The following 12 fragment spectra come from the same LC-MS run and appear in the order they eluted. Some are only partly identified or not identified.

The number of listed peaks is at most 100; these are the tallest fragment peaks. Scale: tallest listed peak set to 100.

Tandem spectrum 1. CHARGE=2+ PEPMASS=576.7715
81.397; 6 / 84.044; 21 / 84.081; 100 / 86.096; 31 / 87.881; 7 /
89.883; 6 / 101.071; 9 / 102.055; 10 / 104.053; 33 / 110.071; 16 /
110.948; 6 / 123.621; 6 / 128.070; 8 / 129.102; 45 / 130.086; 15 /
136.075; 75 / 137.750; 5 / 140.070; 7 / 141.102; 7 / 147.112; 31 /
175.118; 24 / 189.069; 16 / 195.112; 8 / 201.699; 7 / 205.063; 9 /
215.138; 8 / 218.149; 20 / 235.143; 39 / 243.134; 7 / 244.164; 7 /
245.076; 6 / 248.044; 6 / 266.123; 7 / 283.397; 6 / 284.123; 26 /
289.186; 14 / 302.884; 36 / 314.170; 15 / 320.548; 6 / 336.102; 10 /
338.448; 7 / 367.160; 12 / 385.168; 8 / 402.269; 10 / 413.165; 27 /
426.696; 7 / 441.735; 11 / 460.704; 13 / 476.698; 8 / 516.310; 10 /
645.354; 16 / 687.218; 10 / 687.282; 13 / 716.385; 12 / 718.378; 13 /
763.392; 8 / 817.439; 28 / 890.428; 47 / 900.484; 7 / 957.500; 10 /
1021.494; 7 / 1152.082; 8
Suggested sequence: MGM(+15.99)TAENLAAK
ID confidence: strong
Alternatives: n/a
What each peak is: 147.112 -> y1 | 218.149 -> y2 | 289.186 -> y3 | 402.269 -> y4 | 516.310 -> y5 | 645.354 -> y6 | 716.385 -> y7 | 817.439 -> y8 | 1021.494 -> y10 | 189.069 -> b2 | 336.102 -> b3 | 129.102 -> y1-H2O | 130.086 -> y1-NH3 | 957.500 -> y10-CH4SO | 84.044 -> immonium E-H2O | 84.081 -> immonium K-NH3 | 86.096 -> immonium L/I | 102.055 -> immonium E | 104.053 -> immonium M

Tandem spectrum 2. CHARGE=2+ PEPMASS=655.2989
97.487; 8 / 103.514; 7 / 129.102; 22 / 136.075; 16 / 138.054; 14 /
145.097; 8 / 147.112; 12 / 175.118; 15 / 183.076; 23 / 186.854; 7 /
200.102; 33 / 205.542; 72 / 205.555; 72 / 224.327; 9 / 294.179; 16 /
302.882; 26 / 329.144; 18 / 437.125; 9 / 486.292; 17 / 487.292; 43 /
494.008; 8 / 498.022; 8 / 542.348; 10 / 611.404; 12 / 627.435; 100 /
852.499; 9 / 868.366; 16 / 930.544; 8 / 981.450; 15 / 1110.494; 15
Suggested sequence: AQEIDQTN(+0.98)DFK
ID confidence: weak
Alternatives: AQEIDQ(+0.98)TNDFK [weak]
These differ only in where the modification sits.
What each peak is for the leading candidate: 147.112 -> y1 | 294.179 -> y2 | 868.366 -> y7 | 981.450 -> y8 | 1110.494 -> y9 | 200.102 -> b2 | 329.144 -> b3 | 129.102 -> y1-H2O | 183.076 -> b2-NH3

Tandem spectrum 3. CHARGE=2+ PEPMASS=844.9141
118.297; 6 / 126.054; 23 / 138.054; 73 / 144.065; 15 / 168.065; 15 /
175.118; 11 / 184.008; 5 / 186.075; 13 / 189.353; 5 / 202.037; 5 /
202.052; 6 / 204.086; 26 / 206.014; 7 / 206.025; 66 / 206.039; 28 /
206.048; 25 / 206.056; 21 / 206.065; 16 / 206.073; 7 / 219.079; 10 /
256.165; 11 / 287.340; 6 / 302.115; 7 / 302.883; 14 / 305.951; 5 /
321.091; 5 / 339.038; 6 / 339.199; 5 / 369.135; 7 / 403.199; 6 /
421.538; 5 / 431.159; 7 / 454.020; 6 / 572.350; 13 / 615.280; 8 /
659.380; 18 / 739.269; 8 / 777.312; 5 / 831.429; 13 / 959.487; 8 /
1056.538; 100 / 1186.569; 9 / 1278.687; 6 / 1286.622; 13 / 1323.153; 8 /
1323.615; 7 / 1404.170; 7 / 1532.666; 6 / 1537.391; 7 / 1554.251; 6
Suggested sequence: AIAM(+15.99)TEPGAGSDLQGVR
ID confidence: strong
Alternatives: n/a
What each peak is: 175.118 -> y1 | 572.350 -> y5 | 831.429 -> y8 | 959.487 -> y10 | 1056.538 -> y11 | 1286.622 -> y13 | 256.165 -> b3 | 403.199 -> b4 | 339.199 -> b4-CH4SO | 615.280 -> b6-H2O

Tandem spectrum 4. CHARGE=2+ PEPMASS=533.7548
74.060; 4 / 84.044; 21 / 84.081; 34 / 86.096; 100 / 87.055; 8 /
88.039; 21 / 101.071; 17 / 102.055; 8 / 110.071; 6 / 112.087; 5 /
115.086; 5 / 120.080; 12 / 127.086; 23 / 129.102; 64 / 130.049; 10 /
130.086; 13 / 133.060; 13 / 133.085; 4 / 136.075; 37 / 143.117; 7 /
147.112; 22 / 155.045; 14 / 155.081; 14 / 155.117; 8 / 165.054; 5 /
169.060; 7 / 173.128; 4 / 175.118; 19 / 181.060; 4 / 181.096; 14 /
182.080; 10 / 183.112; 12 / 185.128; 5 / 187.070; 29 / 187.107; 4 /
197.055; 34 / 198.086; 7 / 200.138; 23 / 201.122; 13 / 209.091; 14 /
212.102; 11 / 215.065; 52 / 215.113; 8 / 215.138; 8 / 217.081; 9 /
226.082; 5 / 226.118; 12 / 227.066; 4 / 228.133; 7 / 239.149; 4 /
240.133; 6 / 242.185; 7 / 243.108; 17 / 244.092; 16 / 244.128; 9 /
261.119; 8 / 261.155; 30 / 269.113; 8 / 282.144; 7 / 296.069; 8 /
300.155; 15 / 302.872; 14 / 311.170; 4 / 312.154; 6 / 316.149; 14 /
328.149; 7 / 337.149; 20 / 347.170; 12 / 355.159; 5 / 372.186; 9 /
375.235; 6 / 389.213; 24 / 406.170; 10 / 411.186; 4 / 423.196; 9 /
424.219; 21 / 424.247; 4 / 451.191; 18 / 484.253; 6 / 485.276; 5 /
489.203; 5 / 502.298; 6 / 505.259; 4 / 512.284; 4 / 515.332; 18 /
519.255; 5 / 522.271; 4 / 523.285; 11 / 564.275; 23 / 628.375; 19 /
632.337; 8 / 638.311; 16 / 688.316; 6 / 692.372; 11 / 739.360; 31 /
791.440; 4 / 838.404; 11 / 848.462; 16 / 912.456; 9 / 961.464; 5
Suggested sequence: (+42.01)-DGLTDVYNK
ID confidence: moderate
Alternatives: n/a
What each peak is: 147.112 -> y1 | 261.155 -> y2 | 424.219 -> y3 | 523.285 -> y4 | 638.311 -> y5 | 739.360 -> y6 | 215.065 -> b2 | 328.149 -> b3 | 129.102 -> y1-H2O | 130.086 -> y1-NH3 | 244.128 -> y2-NH3 | 197.055 -> b2-H2O | 411.186 -> b4-H2O | 130.049 -> a1 | 187.070 -> a2 | 300.155 -> a3 | 316.149 -> int TDV | 74.060 -> immonium T | 84.081 -> immonium K-NH3 | 86.096 -> immonium L/I | 87.055 -> immonium N | 88.039 -> immonium D | 136.075 -> immonium Y

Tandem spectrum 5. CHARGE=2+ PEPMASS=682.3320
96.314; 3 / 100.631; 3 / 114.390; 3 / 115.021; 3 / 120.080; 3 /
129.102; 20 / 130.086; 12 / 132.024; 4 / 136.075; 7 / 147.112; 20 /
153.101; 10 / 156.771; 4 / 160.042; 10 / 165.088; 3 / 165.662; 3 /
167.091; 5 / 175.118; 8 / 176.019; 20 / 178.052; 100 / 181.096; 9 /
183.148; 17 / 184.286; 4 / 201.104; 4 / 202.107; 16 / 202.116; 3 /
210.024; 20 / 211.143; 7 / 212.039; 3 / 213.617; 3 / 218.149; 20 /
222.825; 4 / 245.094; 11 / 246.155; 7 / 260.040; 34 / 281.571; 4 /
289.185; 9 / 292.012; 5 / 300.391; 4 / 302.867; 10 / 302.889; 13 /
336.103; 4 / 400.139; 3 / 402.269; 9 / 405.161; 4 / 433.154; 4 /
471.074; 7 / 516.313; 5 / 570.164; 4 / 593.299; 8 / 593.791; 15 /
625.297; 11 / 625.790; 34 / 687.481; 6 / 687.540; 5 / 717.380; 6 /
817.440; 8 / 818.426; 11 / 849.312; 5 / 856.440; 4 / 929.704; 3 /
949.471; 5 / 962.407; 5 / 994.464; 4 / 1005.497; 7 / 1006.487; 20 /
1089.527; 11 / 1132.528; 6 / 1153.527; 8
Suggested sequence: LPM(+15.99)GMTAEN(+0.98)LAAK
ID confidence: weak
Alternatives: n/a
What each peak is: 147.112 -> y1 | 218.149 -> y2 | 289.185 -> y3 | 402.269 -> y4 | 717.380 -> y7 | 818.426 -> y8 | 949.471 -> y9 | 1006.487 -> y10 | 1153.527 -> y11 | 625.790 -> y12++ | 211.143 -> b2 | 962.407 -> b9 | 129.102 -> y1-H2O | 130.086 -> y1-NH3 | 1089.527 -> y11-CH4SO | 593.791 -> y12-CH4SO++ | 183.148 -> a2 | 336.103 -> int M(+15.99)GM | 433.154 -> int PM(+15.99)GM

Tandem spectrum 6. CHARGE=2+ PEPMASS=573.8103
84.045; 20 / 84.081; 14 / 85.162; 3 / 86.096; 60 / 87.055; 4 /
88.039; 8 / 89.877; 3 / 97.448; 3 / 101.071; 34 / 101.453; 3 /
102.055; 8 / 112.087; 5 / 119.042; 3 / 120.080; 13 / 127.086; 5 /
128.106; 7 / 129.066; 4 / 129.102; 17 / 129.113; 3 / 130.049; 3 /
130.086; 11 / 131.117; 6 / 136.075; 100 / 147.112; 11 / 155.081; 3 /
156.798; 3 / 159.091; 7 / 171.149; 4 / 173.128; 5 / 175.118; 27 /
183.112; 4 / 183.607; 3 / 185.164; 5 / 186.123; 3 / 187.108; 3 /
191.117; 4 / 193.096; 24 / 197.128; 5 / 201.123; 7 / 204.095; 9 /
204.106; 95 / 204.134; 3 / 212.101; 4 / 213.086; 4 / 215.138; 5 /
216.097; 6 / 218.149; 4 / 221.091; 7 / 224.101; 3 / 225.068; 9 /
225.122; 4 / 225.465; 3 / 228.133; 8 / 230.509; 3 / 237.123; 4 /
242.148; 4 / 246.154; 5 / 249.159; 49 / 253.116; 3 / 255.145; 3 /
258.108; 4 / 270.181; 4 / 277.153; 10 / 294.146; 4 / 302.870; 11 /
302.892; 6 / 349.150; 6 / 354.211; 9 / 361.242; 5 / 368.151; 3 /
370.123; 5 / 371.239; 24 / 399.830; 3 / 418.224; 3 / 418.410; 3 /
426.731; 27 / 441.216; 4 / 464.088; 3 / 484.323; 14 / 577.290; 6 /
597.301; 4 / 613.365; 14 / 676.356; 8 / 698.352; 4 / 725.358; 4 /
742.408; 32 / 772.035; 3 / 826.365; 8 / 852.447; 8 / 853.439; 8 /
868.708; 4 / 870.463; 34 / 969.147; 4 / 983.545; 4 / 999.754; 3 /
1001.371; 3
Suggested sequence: YLQQ(+0.98)ELPVR
ID confidence: very strong
Alternatives: n/a
What each peak is: 175.118 -> y1 | 371.239 -> y3 | 484.323 -> y4 | 613.365 -> y5 | 742.408 -> y6 | 870.463 -> y7 | 983.545 -> y8 | 277.153 -> b2 | 354.211 -> y3-NH3 | 852.447 -> y7-H2O | 853.439 -> y7-NH3 | 426.731 -> y7-H2O++ | 249.159 -> a2 | 197.128 -> int PV | 242.148 -> int LQ | 258.108 -> int QQ(+0.98) | 84.045 -> immonium E-H2O | 86.096 -> immonium L/I | 101.071 -> immonium Q | 102.055 -> immonium E | 112.087 -> immonium R-NH3 | 129.113 -> immonium R | 136.075 -> immonium Y

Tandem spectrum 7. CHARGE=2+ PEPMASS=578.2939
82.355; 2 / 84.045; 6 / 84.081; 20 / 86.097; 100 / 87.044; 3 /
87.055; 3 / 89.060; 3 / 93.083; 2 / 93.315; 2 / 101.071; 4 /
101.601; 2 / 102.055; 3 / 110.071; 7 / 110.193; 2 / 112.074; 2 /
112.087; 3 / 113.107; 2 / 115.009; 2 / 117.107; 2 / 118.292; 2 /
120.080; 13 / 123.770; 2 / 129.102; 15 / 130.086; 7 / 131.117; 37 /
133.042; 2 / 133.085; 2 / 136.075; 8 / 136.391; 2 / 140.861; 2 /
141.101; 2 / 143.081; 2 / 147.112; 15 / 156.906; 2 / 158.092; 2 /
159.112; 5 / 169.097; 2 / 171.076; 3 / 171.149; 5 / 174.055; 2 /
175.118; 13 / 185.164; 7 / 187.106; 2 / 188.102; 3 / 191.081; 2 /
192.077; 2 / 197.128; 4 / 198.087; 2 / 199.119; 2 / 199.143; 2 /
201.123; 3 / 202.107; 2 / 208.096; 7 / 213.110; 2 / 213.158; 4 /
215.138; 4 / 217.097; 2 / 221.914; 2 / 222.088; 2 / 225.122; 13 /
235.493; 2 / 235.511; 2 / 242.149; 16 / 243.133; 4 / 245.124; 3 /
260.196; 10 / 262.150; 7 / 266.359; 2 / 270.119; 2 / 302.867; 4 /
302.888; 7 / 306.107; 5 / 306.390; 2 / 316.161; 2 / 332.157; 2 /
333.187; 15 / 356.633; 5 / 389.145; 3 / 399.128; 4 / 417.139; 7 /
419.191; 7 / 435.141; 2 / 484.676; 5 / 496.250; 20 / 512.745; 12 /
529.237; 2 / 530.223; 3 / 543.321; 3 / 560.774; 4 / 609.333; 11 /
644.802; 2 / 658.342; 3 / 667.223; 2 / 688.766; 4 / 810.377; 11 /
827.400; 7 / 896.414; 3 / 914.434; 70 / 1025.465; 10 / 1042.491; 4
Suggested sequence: LQSW(+31.99)LYASR
ID confidence: strong
Alternatives: n/a
What each peak is: 175.118 -> y1 | 262.150 -> y2 | 333.187 -> y3 | 496.250 -> y4 | 609.333 -> y5 | 827.400 -> y6 | 914.434 -> y7 | 1042.491 -> y8 | 242.149 -> b2 | 158.092 -> y1-NH3 | 245.124 -> y2-NH3 | 316.161 -> y3-NH3 | 810.377 -> y6-NH3 | 1025.465 -> y8-NH3 | 512.745 -> y8-H2O++ | 225.122 -> b2-NH3 | 529.237 -> b4-H2O | 530.223 -> b4-NH3 | 306.107 -> int SW(+31.99) | 332.157 -> int W(+31.99)L | 419.191 -> int SW(+31.99)L | 84.045 -> immonium Q-NH3 | 86.097 -> immonium L/I | 101.071 -> immonium Q | 112.087 -> immonium R-NH3 | 136.075 -> immonium Y

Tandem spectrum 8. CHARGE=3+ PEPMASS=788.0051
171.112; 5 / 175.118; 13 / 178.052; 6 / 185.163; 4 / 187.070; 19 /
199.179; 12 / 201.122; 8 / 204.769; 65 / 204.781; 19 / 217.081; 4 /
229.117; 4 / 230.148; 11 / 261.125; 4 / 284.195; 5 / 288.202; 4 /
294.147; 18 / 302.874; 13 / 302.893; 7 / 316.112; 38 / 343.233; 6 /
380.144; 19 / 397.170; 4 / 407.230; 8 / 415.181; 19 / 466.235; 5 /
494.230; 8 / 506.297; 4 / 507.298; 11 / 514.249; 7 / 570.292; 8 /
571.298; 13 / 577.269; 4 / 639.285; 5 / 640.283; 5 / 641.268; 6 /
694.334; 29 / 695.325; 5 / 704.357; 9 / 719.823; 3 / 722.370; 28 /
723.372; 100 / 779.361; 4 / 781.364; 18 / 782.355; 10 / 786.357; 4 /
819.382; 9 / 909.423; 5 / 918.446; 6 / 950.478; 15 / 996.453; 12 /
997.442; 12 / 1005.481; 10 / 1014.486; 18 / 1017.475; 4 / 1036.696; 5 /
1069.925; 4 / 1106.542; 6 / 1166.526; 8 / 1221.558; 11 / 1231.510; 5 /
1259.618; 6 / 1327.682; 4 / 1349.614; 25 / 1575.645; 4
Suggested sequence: DAEVVLC(+57.02)GGTESM(+15.99)SQSPYC(+57.02)VR isolated at M+1
ID confidence: weak
Alternatives: DAEVVLC(+57.02)GGTESM(+15.99)SQ(+0.98)SPYC(+57.02)VR [very weak]
Deamidation and a 13C precursor both add about 1 Da.
What each peak is for the leading candidate: 175.118 -> y1 | 694.334 -> y5 | 781.364 -> y6 | 909.423 -> y7 | 996.453 -> y8 | 187.070 -> b2 | 316.112 -> b3 | 415.181 -> b4 | 514.249 -> b5 | 1166.526 -> y10-CH4SO | 397.170 -> b4-H2O

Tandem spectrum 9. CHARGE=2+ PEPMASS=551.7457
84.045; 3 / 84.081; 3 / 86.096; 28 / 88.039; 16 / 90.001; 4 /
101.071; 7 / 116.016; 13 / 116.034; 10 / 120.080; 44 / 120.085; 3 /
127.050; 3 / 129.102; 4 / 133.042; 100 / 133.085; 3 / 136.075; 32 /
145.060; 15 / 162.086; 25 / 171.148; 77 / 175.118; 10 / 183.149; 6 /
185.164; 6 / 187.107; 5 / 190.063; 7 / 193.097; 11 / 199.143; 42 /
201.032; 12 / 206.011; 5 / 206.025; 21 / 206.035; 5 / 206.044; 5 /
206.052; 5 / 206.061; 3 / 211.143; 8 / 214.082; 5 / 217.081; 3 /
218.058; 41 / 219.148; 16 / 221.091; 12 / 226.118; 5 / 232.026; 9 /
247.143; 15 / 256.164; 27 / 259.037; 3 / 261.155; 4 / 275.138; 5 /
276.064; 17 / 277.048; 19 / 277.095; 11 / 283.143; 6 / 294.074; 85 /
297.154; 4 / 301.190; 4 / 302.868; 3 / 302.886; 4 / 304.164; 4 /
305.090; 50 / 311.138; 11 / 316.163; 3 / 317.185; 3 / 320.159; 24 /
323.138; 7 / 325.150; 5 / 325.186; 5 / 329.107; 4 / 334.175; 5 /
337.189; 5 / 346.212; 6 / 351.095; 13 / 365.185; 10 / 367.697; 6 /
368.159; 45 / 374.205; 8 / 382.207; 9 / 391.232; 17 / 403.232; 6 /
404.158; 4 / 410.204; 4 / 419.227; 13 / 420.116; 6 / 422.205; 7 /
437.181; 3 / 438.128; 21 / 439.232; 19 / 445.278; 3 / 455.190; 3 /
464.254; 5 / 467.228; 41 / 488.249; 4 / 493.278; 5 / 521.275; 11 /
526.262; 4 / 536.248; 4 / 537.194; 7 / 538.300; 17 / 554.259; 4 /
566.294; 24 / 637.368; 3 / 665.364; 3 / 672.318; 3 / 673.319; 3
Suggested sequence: VVGYFVSGC(+57.02)D
ID confidence: very strong
Alternatives: n/a
What each peak is: 294.074 -> y2 | 351.095 -> y3 | 438.128 -> y4 | 537.194 -> y5 | 199.143 -> b2 | 256.164 -> b3 | 419.227 -> b4 | 566.294 -> b5 | 665.364 -> b6 | 116.034 -> y1-H2O | 276.064 -> y2-H2O | 420.116 -> y4-H2O | 171.148 -> a2 | 391.232 -> a4 | 538.300 -> a5 | 637.368 -> a6 | 305.090 -> int SGC(+57.02) | 316.163 -> int FVS-H2O | 320.159 -> int VGY | 334.175 -> int FVS | 368.159 -> int GYF | 404.158 -> int VSGC(+57.02) | 410.204 -> int YFV | 467.228 -> int VGYF | 88.039 -> immonium D | 120.080 -> immonium F | 133.042 -> immonium C(cam) | 136.075 -> immonium Y

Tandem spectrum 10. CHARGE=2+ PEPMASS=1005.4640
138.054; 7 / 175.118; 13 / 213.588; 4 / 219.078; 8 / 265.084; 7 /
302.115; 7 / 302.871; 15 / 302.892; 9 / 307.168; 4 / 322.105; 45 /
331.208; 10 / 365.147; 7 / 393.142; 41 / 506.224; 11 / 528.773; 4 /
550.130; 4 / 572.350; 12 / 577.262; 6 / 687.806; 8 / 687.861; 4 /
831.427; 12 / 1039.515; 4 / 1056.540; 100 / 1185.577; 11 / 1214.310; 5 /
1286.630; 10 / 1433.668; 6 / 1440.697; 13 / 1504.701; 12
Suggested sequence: C(+47.98)IGAIAM(+15.99)TEPGAGSDLQGVR
ID confidence: strong
Alternatives: n/a
What each peak is: 175.118 -> y1 | 331.208 -> y3 | 572.350 -> y5 | 831.427 -> y8 | 1056.540 -> y11 | 528.773 -> y11++ | 1185.577 -> y12 | 1286.630 -> y13 | 1433.668 -> y14 | 1504.701 -> y15 | 265.084 -> b2 | 322.105 -> b3 | 393.142 -> b4 | 506.224 -> b5 | 577.262 -> b6 | 1039.515 -> y11-NH3 | 1440.697 -> y15-CH4SO | 365.147 -> a4 | 219.078 -> int AM(+15.99)

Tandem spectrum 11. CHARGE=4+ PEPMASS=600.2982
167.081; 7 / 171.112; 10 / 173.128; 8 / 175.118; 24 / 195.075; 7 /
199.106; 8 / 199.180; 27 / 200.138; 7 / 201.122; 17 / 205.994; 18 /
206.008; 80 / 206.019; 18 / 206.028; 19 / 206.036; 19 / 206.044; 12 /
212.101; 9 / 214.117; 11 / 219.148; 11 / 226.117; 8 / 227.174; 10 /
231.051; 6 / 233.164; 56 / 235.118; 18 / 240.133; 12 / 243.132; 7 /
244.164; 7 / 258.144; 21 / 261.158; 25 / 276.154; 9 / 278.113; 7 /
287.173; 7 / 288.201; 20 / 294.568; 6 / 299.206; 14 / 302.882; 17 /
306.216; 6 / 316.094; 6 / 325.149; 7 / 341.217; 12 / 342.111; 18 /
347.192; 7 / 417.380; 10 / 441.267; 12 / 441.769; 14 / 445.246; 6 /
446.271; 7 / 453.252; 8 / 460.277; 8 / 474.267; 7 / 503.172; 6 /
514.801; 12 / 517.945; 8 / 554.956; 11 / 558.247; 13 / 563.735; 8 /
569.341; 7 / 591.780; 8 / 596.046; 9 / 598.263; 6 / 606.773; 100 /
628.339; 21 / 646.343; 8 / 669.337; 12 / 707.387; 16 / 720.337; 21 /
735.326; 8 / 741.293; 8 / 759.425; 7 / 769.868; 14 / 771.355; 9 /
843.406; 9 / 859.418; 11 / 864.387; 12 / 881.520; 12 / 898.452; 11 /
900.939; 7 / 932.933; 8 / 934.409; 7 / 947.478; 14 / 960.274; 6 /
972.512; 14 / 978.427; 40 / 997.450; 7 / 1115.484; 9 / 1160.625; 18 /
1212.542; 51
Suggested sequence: QTM(+15.99)QVDEHARPQTTLEQLQ(+0.98)K
ID confidence: moderate
Alternatives: QTM(+15.99)QVDEHARPQTTLEQ(+0.98)LQK [very weak]
These differ only in where the modification sits.
What each peak is for the leading candidate: 276.154 -> y2 | 646.343 -> y5 | 759.425 -> y6 | 707.387 -> y12++ | 947.478 -> y16++ | 1212.542 -> b10 | 606.773 -> b10++ | 258.144 -> y2-H2O | 628.339 -> y5-H2O | 212.101 -> b2-H2O | 598.263 -> b10-NH3++ | 932.933 -> b16-NH3++ | 596.046 -> prec-NH3++++

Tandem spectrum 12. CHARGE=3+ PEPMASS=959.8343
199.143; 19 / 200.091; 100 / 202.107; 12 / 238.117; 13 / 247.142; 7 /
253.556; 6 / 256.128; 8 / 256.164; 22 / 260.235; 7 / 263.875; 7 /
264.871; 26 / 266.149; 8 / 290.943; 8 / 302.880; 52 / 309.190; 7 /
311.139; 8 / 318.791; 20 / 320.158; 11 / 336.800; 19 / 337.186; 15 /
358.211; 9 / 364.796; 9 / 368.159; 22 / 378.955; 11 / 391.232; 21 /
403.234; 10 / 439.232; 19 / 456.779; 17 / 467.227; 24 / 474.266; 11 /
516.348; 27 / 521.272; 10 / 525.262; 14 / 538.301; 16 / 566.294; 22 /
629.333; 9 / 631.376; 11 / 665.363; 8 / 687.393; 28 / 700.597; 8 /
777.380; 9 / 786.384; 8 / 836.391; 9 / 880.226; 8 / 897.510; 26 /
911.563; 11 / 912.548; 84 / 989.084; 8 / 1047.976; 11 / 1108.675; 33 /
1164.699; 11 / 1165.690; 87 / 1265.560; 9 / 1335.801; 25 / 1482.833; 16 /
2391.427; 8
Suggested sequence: VVGYFVSGC(+57.02)DPTIM(+15.99)GIGPVPAIN(+0.98)GALKK
ID confidence: strong
Alternatives: n/a
What each peak is: 516.348 -> y5 | 631.376 -> y6 | 912.548 -> y9 | 456.779 -> y9++ | 1108.675 -> y11 | 1165.690 -> y12 | 1335.801 -> y14 | 1482.833 -> y15 | 897.510 -> y18++ | 199.143 -> b2 | 256.164 -> b3 | 566.294 -> b5 | 665.363 -> b6 | 538.301 -> a5 | 320.158 -> int VGY | 368.159 -> int GYF | 467.227 -> int VGYF | 525.262 -> int PAIN(+0.98)GA | 629.333 -> int PTIM(+15.99)GI

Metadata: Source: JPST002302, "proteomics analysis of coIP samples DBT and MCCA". The sample was sourced from Mus musculus. Sample details: genotype: wild type; treatment: anti-DBT antibody pull-down. The protease here was trypsin. Peptides were fragmented with HCD and the spectra were recorded on Q Exactive.